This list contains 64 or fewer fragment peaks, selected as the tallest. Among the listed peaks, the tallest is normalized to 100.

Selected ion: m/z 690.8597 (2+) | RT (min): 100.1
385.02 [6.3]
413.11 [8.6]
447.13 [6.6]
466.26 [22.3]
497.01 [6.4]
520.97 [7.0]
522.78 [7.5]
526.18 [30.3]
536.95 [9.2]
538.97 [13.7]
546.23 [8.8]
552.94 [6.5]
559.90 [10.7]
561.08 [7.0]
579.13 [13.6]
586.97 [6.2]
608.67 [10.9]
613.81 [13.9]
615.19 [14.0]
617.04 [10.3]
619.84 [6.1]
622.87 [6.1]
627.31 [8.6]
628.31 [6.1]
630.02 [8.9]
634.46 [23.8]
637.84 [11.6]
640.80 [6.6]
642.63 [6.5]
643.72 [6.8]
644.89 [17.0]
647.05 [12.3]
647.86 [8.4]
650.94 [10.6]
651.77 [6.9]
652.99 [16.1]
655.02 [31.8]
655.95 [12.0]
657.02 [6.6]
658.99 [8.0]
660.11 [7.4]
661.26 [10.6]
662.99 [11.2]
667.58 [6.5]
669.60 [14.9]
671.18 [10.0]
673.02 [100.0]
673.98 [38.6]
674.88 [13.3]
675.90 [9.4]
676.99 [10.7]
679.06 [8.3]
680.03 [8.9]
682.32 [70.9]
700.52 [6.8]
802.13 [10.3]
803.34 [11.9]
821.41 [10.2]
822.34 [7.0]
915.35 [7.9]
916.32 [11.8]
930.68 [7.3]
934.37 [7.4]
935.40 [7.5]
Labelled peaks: 447.13 -> b(4), 466.26 -> y(3), 579.13 -> y(4), 671.18 -> b(6)-H2O, 802.13 -> b(7), 803.34 -> y(6)-H2O, 821.41 -> y(6), 822.34 -> y(6) iso1, 915.35 -> b(8), 934.37 -> y(7)
Best candidate: [Delta:H(2)C(2)]-YADALELIYQR
Certainty: 0.85
Calculated monoisotopic mass: 1379.7085 Da
Cleavages seen: 4 of 10
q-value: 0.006
Protein match: Putative oxidoreductase YgfK (ygfK, Q8XD75)
Protein positions: 482-492
Organism: Escherichia coli
Order not shown by the fragments: Y1-A4, E6-L7, Y9-R11

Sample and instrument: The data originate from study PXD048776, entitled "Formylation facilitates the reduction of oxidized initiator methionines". Sample source (organism): Escherichia coli. Recorded for this sample: method: C18 nanoLC, Orbitrap Fusion Lumos, positive mode, DDA CID. Proteins were digested with trypsin. Fragmented using CID. Fragment masses are of low resolution, good to about 0.5 m/z.